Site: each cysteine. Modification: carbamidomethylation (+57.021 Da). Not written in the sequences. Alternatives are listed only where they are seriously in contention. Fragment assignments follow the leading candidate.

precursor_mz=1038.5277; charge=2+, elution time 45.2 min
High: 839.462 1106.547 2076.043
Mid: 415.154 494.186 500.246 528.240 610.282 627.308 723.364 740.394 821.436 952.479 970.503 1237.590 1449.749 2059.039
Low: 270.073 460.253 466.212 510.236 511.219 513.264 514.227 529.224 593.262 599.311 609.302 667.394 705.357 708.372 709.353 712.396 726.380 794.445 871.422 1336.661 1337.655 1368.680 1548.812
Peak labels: b(3)-NH3 = 270.073 | b(4) = 415.154 | y(4) = 460.253 | a(5) = 500.246 | b(5)-H2O = 510.236 | b(5)-NH3 = 511.219 | b(5) = 528.240 | a(6) = 599.311 | b(6)-H2O = 609.302 | b(6)-NH3 = 610.282 | b(6) = 627.308 | y(6) = 708.372 | a(7) = 712.396 | b(7)-NH3 = 723.364 | b(7) = 740.394 | b(8) = 839.462 | b(9)-H2O = 952.479 | b(9) = 970.503 | y(10) = 1106.547 | y(11) = 1237.590 | y(12) = 1336.661 | y(12) 13C = 1337.655 | b(13) = 1368.680 | y(13) = 1449.749 | y(14) = 1548.812 | precursor = 2076.043
Peptide call: NGDQIVLVMPSDVTFAVDR
Estimated probability: 90%
Elemental formula: C90H146N24O30S; Monoisotopic mass: 2075.0357 Da; Precursor mass error: +2.5 ppm; Intensity explained: 86%; From protein: Outer membrane protein (CCNA_00201, A0A0H3C5D4); Neutral mass: 2075.041 Da; Order taken from the database: N1-Q4, P10-V13, T14-F15, A16-R19

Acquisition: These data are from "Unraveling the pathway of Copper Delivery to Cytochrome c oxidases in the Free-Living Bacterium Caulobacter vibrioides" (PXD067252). The specimen is from Caulobacter vibrioides NA1000. Sample conditions: strain: NA1000; material: whole cells. Digestion of the proteins employed trypsin. Instrument for these spectra: timsTOF Pro.